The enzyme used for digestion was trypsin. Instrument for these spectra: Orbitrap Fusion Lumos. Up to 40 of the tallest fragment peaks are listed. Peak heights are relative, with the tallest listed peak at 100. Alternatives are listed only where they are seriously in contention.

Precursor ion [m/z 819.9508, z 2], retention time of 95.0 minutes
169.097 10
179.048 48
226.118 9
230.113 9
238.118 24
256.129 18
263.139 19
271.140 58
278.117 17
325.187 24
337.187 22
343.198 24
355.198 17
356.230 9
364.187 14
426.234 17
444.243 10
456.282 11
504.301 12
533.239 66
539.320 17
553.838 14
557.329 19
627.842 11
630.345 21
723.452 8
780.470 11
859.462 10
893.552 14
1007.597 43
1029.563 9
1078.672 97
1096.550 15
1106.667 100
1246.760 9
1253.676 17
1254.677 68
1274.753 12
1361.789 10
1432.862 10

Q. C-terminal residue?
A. It is cysteine (C).

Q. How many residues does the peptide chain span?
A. A total of 16 residues.

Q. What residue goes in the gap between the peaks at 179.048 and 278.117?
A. The gap amounts to 99.069; the matching residue is valine (V) at residue mass 99.068.

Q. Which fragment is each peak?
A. 179.048 y1 | 278.117 y2 | 533.239 y5 | 723.452 b7 | 780.470 b8 | 893.552 b9 | 1007.597 b10 | 504.301 b10^2 | 1106.667 b11 | 553.838 b11^2 | 1274.753 b13 | 1361.789 b14 | 1078.672 a11 | 1246.760 a13 | 238.118 int PAS-18 | 256.129 int PAS | 355.198 int VPAS

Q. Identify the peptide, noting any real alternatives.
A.
1) RPLVASVGLNVPASVC(+57.02)	almost certain

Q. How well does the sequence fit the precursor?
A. Calculated m/z: 819.9534; error: -3.2 ppm.